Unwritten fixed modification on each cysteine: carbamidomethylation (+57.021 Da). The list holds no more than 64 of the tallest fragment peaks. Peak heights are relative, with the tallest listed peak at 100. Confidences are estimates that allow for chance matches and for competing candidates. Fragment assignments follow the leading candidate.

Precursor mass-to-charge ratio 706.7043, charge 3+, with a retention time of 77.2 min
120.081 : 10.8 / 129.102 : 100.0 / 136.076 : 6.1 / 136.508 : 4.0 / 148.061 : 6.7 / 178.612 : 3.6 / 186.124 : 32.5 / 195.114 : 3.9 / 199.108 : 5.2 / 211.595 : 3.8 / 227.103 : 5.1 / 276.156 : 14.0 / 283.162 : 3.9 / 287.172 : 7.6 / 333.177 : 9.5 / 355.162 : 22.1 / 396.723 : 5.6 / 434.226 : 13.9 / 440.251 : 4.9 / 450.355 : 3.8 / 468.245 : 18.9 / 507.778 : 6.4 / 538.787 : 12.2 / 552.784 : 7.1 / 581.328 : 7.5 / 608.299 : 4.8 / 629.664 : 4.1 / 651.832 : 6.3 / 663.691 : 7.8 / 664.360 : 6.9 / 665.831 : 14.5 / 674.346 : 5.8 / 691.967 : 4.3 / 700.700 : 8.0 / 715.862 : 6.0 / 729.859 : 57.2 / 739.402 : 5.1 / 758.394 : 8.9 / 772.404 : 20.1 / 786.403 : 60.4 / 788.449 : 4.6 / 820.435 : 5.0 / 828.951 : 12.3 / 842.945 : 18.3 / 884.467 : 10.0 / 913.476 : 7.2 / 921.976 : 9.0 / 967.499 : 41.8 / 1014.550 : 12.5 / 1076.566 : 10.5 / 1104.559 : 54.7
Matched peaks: 148.061 [y1+] | 276.156 [y2+] | 333.177 [y3+] | 434.226 [y4+] | 788.449 [y7+] | 1014.550 [y9+] | 507.778 [y9++] | 820.435 [b7+] | 967.499 [b8+] | 1104.559 [b9+] | 552.784 [b9++] | 665.831 [b11++] | 729.859 [b12++] | 786.403 [b13++] | 842.945 [b14++] | 921.976 [b16++] | 884.467 [b15-H2O++] | 913.476 [b16-NH3++] | 1076.566 [a9+] | 700.700 [prec-H2O+++] | 186.124 [int GK] | 199.108 [int PE-CO] | 227.103 [int PE] | 287.172 [int TGK] | 355.162 [int PEQ] | 468.245 [int PEQL] | 581.328 [int PEQLI] | 120.081 [F immonium] | 136.076 [Y immonium]
Call: TGTYRQLFHPEQLITGKE
Conf.: almost certain
Modifications: none; Calculated monoisotopic mass: 2117.0906 Da; Intensity explained: 67%; Bonds covered: 10 of 17; Precursor neutral mass: 2117.091 Da; Order not fixed by the main ion series: T1-L7, P10-E11

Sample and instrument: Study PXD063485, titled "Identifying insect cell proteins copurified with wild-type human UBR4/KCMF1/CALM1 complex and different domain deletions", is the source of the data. Organism(s): Trichoplusia ni. Complexes overexpressed in High Five cells, purified by HisTrap and size-exclusion chromatography; in-solution urea denaturation, DTT/IAA, digestion with trypsin, LysC or AspN (semi-specific N-terminal search); Orbitrap Exploris 480. Sample conditions: strain: High Five cells; material: purified recombinant human UBR4/KCMF1/CALM1 complex with copurified insect proteins; extract: HisTrap affinity and size-exclusion purification. For digestion, Asp-N was used. Note that the data were acquired on Orbitrap Exploris 480 with HCD fragmentation.